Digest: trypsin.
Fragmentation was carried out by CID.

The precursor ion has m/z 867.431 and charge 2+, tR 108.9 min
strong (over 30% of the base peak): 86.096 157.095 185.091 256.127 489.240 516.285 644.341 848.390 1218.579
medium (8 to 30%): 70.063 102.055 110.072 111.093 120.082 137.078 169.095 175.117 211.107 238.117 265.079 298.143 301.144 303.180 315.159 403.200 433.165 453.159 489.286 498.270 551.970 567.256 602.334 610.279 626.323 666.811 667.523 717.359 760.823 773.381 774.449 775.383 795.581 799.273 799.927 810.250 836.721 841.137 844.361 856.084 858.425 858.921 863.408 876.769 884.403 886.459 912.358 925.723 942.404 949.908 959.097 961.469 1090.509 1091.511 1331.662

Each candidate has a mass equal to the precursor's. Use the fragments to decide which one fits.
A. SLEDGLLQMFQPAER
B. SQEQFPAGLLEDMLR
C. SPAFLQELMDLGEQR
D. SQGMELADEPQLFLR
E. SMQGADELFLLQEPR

C; SPAFLQELMDLGEQR. Matched b and y ions per candidate: 1 for A, 1 for B, 18 for C, 1 for D and 1 for E.

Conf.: 0.99
Ion assignments: y4+ 489.240, imm(L/I) 86.096, y10+ 1218.579, b3+ 256.127, a2+ 157.095, b6+ 644.341, b5+ 516.285, b2+ 185.091, y7+ 848.390, y9+ isotope 1091.511, y1+ 175.117, y2+ 303.180, internal PA 169.095, b8+ 886.459, p-NH3++ 858.921, y8+ 961.469, b7+ 773.381, y11+ 1331.662, y9+ 1090.509, y6+ 717.359, b4+ 403.200, b5-H2O+ 498.270, imm(E) 102.055, b3-H2O+ 238.117, p-H2O++ 858.425, imm(F) 120.082, b6-H2O+ 626.323, y13++ 775.383, y5+ 602.334, imm(P) 70.063